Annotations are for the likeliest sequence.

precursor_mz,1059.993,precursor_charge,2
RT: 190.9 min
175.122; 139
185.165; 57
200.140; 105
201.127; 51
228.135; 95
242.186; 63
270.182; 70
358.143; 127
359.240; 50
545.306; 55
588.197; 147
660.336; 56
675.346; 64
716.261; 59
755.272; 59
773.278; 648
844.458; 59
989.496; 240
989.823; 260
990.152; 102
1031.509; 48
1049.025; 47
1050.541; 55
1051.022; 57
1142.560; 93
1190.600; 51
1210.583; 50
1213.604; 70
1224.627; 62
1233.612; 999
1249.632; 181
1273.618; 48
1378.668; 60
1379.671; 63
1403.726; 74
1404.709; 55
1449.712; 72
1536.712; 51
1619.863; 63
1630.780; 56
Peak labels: 175.122 is y1, 358.143 is b3, 359.240 is y3, 545.306 is y5, 588.197 is b5, 660.336 is y6, 716.261 is b6, 755.272 is b7-H2O, 773.278 is b7, 844.458 is y8, 1233.612 is y11, 1403.726 is y13
Peptide candidates:
1. (-17.03)-QVM(+15.99)DDQGIPYEALDADAIR, 90%
PTMs: cyclisation to pyroglutamate on the N-terminus and oxidation on M3 | Cleavages seen: 10 of 18 | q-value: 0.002

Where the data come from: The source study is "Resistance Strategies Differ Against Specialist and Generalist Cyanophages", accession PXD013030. The sample: organism: Synechococcus; treatment: cyanophage infection. Cleavage enzyme: trypsin. Precursors were fragmented using HCD; instrument: Q Exactive.